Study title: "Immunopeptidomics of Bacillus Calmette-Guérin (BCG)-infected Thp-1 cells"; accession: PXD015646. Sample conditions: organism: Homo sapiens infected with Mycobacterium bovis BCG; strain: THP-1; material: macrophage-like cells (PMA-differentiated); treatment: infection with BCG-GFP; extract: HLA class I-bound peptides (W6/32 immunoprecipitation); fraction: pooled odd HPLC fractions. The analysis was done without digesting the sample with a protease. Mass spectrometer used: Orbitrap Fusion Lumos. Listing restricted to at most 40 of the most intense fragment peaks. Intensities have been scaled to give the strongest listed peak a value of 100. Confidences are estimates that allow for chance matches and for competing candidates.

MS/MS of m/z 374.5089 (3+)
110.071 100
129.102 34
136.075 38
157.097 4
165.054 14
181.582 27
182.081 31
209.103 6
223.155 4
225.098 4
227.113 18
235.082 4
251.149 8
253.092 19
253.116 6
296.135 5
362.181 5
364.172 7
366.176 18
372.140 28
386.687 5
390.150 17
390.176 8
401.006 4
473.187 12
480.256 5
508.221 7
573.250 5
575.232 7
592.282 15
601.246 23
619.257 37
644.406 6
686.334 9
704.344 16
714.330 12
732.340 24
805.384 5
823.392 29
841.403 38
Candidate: HDHTQLHAY (confidence 99%)
Chemical formula: C49H68N16O15
Calculated monoisotopic mass: 1120.5050 Da
Share of listed intensity explained: 61%
Backbone bonds with an ion: 6 of 8
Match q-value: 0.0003
Precursor neutral mass: 1120.505 Da
Identified fragments: 110.071 = imm(H); 136.075 = imm(Y); 619.257 = b5+; 182.081 = y1+; 372.140 = b3-H2O+; 732.340 = b6+; 601.246 = b5-H2O+; 253.092 = b2+; 390.150 = b3+; 704.344 = a6+; 714.330 = b6-H2O+; 473.187 = b4-H2O+; 390.176 = y3+; 251.149 = LH internal; 209.103 = HA internal; 253.116 = y2+; 480.256 = HTQL internal; 225.098 = a2+; 223.155 = LH-CO internal; 235.082 = b2-H2O+